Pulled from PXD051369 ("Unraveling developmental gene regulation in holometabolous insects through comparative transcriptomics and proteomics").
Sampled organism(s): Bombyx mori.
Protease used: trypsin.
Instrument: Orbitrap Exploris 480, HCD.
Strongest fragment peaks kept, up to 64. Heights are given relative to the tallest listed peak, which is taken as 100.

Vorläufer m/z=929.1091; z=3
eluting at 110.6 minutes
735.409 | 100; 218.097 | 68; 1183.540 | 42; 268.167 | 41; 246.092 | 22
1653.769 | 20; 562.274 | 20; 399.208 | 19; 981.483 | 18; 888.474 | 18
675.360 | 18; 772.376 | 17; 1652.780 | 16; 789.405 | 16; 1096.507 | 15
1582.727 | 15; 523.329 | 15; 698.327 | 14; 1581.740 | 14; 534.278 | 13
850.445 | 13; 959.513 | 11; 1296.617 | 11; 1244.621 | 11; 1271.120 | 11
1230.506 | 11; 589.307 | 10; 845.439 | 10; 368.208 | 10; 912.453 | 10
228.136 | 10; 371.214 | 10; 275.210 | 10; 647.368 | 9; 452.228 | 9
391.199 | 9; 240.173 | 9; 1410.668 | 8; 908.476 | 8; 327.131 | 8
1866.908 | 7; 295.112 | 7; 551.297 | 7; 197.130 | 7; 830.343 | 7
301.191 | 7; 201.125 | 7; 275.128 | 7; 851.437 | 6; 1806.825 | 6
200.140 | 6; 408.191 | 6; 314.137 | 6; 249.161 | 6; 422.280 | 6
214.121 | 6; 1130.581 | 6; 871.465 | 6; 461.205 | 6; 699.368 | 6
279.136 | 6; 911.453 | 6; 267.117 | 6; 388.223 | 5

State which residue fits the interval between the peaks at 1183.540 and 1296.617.
Gap: 113.077 | Match: leucine or isoleucine (L/I) | Residue mass: 113.084

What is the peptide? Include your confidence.
NMPGLMYLNVAGNNLSDMDPDTFKK
Reliability: 99%

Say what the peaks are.
  275.21 y2
  422.28 y3
  523.33 y4
  735.41 y6
  368.21 y6 2+
  850.45 y7
  981.48 y8
  1096.51 y9
  1183.54 y10
  1296.62 y11
  1410.67 y12
  1581.74 y14
  1652.78 y15
  246.09 b2
  218.10 a2
  200.14 int. LN-CO
  201.13 int. LS
  214.12 int. NV
  228.14 int. LN
  267.12 int. MY-CO
  268.17 int. PGL
  295.11 int. MY
  314.14 int. PDT
  391.20 int. YLN
  399.21 int. MPGL
  461.21 int. PDTF
  562.27 int. PGLMY
  589.31 int. PDTFK
  675.36 int. PGLMYL